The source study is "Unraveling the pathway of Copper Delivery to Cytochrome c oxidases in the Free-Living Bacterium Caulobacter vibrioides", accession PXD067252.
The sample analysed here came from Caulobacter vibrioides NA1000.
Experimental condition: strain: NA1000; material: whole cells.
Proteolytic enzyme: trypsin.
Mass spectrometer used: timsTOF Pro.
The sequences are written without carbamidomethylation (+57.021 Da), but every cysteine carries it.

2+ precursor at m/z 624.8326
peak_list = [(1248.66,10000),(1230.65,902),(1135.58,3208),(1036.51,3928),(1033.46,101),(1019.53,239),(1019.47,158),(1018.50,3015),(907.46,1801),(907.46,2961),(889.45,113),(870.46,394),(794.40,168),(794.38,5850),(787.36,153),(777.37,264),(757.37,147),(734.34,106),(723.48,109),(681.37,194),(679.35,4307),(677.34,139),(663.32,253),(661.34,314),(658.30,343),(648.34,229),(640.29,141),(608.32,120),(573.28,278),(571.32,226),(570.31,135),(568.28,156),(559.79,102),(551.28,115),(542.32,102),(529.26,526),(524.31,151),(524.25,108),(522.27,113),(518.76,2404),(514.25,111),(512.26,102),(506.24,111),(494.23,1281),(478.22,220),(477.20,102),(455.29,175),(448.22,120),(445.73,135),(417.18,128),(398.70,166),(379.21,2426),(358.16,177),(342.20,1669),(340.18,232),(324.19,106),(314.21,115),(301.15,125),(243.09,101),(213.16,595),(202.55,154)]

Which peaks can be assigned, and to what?
ion	m/z
y3	379.21
y4	494.23
y6	679.35
y6 2+	340.18
y7	794.38
y8	907.46
y9	1036.51
y9 2+	518.76
y10	1135.58
b2	213.16
b3	342.20
b4	455.29
b5	570.31
b8	870.46
y6-H2O	661.34
y8-H2O	889.45
y9-H2O	1018.50
b3-H2O	324.19
b10-NH3 2+	529.26
a3	314.21
a5	542.32
prec	1248.66
int. DGK	301.15
int. ELD	358.16
int. GKDF	448.22

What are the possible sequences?
1. LVELDGKDFGR (very strong, 99%)